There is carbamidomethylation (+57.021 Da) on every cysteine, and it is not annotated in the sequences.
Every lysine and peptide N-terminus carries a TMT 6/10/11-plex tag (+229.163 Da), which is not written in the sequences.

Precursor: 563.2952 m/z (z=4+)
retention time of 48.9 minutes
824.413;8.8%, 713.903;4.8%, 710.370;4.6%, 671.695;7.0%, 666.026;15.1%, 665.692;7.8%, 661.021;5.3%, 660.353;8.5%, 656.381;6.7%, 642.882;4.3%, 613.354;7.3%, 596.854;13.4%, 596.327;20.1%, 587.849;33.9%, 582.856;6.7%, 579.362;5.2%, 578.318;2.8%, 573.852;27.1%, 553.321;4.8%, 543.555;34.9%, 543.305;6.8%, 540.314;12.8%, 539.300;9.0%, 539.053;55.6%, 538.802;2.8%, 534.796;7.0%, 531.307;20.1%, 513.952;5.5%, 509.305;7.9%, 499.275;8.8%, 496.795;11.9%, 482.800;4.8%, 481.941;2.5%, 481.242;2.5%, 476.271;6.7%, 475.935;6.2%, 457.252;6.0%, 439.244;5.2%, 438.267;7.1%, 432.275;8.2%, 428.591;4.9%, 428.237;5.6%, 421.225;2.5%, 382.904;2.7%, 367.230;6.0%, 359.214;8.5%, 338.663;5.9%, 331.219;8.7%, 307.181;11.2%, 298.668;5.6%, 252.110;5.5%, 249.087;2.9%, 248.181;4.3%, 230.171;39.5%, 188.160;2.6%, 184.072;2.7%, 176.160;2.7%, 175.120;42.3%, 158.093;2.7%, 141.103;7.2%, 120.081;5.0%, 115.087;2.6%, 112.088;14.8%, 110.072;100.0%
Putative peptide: EFKES[Phospho]LHNNPANRR
How sure: 0.99
Mods: phosphorylation on S5
Chemical formula: C88[13C]8H155N28[15N]2O30P
Monoisotopic mass: 2249.1472 Da
Precursor mass error: +2.0 ppm
Bonds covered: 7 of 13
Taxon: Mus musculus
Measured neutral mass: 2249.152 Da
Explained peaks: H immonium at 110.072 | y1 at 175.120 | intact tag at 230.171 | b6-H3PO4^2+ at 587.849 | y5-NH3 at 596.327 | b5-H3PO4^2+ at 531.307 | R-NH3 immonium at 112.088 | b4^2+ at 496.795 | y5^2+ at 307.181 | y7-NH3 at 824.413 | y4-NH3 at 499.275 | y2 at 331.219 | b1 at 359.214 | b3^2+ at 432.275 | y5 at 613.354 | b7-H3PO4^2+ at 656.381 | y5-NH3^2+ at 298.668 | y3-NH3 at 428.237 | HN internal at 252.110 | PANR internal at 439.244 | F immonium at 120.081 | y6-NH3 at 710.370 | precursor-H3PO4^4+ at 538.802 | y1-NH3 at 158.093 | y7^2+ at 421.225 | y8-NH3^2+ at 481.242

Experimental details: This one is from Mus musculus. Conditions of this sample: method: TMT labelled, phosphopeptide enrichment, LC-MS/MS. Proteins were proteolysed with trypsin. Fragmentation was carried out by HCD.